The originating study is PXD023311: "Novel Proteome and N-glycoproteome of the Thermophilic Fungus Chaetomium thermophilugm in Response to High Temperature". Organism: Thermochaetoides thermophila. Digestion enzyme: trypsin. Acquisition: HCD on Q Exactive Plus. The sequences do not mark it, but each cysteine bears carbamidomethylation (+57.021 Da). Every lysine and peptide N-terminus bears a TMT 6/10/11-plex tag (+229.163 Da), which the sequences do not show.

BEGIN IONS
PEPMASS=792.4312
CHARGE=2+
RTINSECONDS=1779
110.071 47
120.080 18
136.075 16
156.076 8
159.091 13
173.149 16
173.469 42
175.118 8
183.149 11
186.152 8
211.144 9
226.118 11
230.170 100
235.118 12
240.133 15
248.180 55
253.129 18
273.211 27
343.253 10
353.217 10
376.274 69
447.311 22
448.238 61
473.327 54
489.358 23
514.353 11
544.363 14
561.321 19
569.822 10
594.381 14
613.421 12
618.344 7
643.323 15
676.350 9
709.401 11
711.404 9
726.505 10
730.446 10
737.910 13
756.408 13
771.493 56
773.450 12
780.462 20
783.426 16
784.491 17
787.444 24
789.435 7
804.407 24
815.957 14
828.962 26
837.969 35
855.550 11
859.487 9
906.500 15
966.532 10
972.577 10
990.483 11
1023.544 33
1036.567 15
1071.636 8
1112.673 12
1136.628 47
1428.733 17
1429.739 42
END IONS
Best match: W(+31.99)LGGEWFAK
Chance of being right: 0.90
Formula: C71[13C]8H112N14[15N]2O18
Precursor mass error: -4.5 ppm
Share of listed intensity explained: 35%
Taxon: Chaetomium thermophilum
Order not fixed by the main ion series: G4-E5
Assigned peaks:
m/z 120.080: Imm-F
m/z 159.091: Imm-W
m/z 230.170: intact tag
m/z 376.274: y1
m/z 447.311: y2
m/z 448.238: b1
m/z 561.321: b2
m/z 594.381: y3
m/z 618.344: b3
m/z 780.462: y4
m/z 783.426: precursor-H2O++
m/z 804.407: b5
m/z 990.483: b6
m/z 1023.544: y7
m/z 1136.628: y8